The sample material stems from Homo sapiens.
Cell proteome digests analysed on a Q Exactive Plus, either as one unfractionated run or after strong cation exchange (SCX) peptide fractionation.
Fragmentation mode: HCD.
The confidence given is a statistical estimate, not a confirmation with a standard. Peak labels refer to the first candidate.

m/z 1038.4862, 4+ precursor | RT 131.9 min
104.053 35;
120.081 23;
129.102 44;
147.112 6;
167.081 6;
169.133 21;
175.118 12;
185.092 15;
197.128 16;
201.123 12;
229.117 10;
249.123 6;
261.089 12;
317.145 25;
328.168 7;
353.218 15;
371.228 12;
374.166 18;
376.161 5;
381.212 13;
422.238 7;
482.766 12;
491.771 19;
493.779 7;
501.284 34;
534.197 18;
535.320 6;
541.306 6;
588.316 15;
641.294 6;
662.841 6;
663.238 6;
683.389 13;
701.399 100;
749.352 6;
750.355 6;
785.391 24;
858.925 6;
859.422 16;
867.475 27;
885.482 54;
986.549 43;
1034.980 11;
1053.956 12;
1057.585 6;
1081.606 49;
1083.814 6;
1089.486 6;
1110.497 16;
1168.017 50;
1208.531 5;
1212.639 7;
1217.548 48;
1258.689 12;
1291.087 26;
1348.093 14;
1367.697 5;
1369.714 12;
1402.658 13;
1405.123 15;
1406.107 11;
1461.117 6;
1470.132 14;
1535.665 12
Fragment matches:
M immonium: 104.053
F immonium: 120.081
int. PS-18: 167.081
int. PV-28: 169.133
int. PS: 185.092
int. PV: 197.128
int. IS: 201.123
int. DL: 229.117
int. ME: 261.089
y4: 317.145
int. PVM: 328.168
int. GISI: 371.228
y5: 374.166
int. NNF: 376.161
int. PSPV: 381.212
b10-18^2+: 482.766
b10^2+: 491.771
b5: 501.284
y6: 534.197
b11^2+: 541.306
b6: 588.316
int. PSPVME: 641.294
y7: 663.238
b7-18: 683.389
b7: 701.399
b15^2+: 785.391
b16^2+: 858.925
b16^2+ iso1: 859.422
b9-18: 867.475
b9: 885.482
y20^2+: 1053.956
b11: 1081.606
y21^2+: 1110.497
y22^2+: 1168.017
y23-18^2+: 1208.531
b12: 1212.639
y23^2+: 1217.548
y24^2+: 1291.087
y25^2+: 1348.093
y14: 1402.658
y26^2+: 1405.123
Hits:
  KAMGISIPSPVMENNFVDLTEDTEEPKKTDVAEC[Carbamidomethyl]GPGGS at M+1 0.85
Modified residues: carbamidomethylation on C34
Molecular formula: C175H281N45O65S3
Calculated monoisotopic mass: 4148.9228 Da
Explained intensity: 76%
Cleavages seen: 19 of 38
Precursor neutral mass: 4149.916 Da (M+1 peak)
Order not fixed by the main ion series: K1-I5, P8-S9, T20-E25, P26-A32, P36-S39